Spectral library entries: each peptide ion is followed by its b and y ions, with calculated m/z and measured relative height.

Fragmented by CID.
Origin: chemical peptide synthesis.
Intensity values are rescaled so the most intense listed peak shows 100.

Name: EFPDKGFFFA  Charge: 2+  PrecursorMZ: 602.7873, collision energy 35
237.12 15 y2
277.12 13 b2
337.66 1 b6++
384.19 9 y3
464.73 100 y8++
484.73 3 b8++
489.20 4 b4
531.26 5 y4
538.27 6 y9++
558.26 8 b9++
588.28 11 y5
716.38 2 y6
821.38 7 b7
831.40 2 y7
928.46 36 y8
968.45 5 b8

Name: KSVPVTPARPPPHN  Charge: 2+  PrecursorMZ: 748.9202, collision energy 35
315.20 13 b3
390.73 6 b8++
394.71 6 y7++
464.23 16 y4
468.78 13 b9++
493.76 10 y9++
511.32 13 b5
517.31 6 b10++
543.30 3 y10++
561.28 32 y5
565.84 3 b11++
591.82 35 y11++
612.37 26 b6
614.36 13 b12++
641.36 19 y12++
682.89 100 b13++
684.87 29 y13++
709.42 26 b7
717.38 74 y6
780.46 6 b8
788.42 6 y7
885.47 45 y8
936.56 26 b9
986.52 19 y9
1033.62 6 b10
1085.59 10 y10
1182.64 55 y11
1368.74 13 y13

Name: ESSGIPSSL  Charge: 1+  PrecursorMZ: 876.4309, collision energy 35
306.17 1 y3
403.22 100 y4
474.22 8 b5
516.30 1 y5
571.27 1 b6
573.32 2 y6
658.30 3 b7
660.36 3 y7
745.34 7 b8

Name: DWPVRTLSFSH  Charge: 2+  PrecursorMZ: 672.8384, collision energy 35
243.11 6 y2
302.11 4 b2
390.18 3 y3
399.17 2 b3
473.76 1 y8++
477.21 7 y4
478.25 2 b8++
522.29 61 y9++
551.79 1 b9++
590.29 3 y5
595.30 3 b10++
615.32 100 y10++
654.34 24 b5
691.34 3 y6
755.38 3 b6
847.44 5 y7
868.47 10 b7
946.51 3 y8
955.50 5 b8
1043.56 18 y9
1102.57 13 b9
1189.60 21 b10

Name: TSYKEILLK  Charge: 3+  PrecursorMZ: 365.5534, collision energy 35
130.60 3 y2++
147.11 6 y1
187.14 5 y3++
189.09 16 b2
240.63 1 b4++
243.69 3 y4++
260.20 11 y2
305.15 3 b5++
308.21 2 y5++
352.15 3 b3
372.25 3 y6++
373.28 20 y3
418.23 7 b7++
453.79 100 y7++
474.77 2 b8++
480.25 1 b4
486.36 7 y4
497.30 48 y8++
609.29 4 b5
615.41 6 y5
722.37 4 b6
835.46 1 b7

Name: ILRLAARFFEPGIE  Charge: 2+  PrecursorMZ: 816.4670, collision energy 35
261.14 1 y2
383.28 4 b3
397.77 4 b7++
415.22 12 y4
471.31 3 b8++
496.36 1 b4
544.26 1 y5
544.84 8 b9++
567.40 3 b5
568.79 2 y10++
609.36 100 b10++
638.43 3 b6
657.89 3 b11++
686.40 25 b12++
691.33 2 y6
703.38 4 y12++
742.94 29 b13++
759.92 5 y13++
794.54 13 b7
941.60 1 b8
994.50 2 y8
1065.54 4 y9
1088.67 3 b9
1136.57 4 y10
1217.72 4 b10
1249.66 11 y11
1371.79 2 b12

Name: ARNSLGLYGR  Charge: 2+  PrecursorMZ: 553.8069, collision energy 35
175.12 10 y1
228.15 15 b2
232.14 9 y2
300.17 4 b6++
342.19 9 b3
395.20 31 y3
429.22 9 b4
438.24 1 b8++
440.24 3 y8++
466.75 1 b9++
508.29 14 y4
518.29 11 y9++
542.30 15 b5
565.31 82 y5
599.33 17 b6
678.39 40 y6
712.41 67 b7
765.43 45 y7
875.47 43 b8
879.47 100 y8
932.49 38 b9

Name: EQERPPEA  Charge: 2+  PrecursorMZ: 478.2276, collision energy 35
219.10 3 y2
258.11 2 b2
316.15 7 y3
320.66 1 b5++
349.68 4 y6++
369.18 19 b6++
413.20 56 y4
413.71 16 y7++
433.70 100 b7++
543.25 2 b4
569.30 18 y5
640.30 3 b5
698.35 8 y6
737.36 3 b6
866.40 1 b7

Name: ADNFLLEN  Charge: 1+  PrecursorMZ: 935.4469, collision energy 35
375.19 11 y3
448.18 4 b4
488.27 13 y4
561.27 27 b5
635.34 8 y5
674.35 52 b6
749.38 5 y6
803.39 100 b7
864.41 2 y7

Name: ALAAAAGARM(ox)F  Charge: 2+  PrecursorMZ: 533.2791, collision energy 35
166.09 1 y1
185.13 5 b2
256.17 10 b3
299.14 4 y5++
313.12 16 y2
327.20 12 b4
370.18 10 y7++
377.22 4 b9++
398.24 26 b5
405.70 3 y8++
441.22 26 y9++
450.74 47 b10++
469.28 78 b6
497.76 6 y10++
526.30 10 b7
540.26 12 y4
597.34 100 b8
668.32 45 y6
739.36 25 y7
753.44 25 b9
810.39 12 y8
881.43 12 y9
900.47 8 b10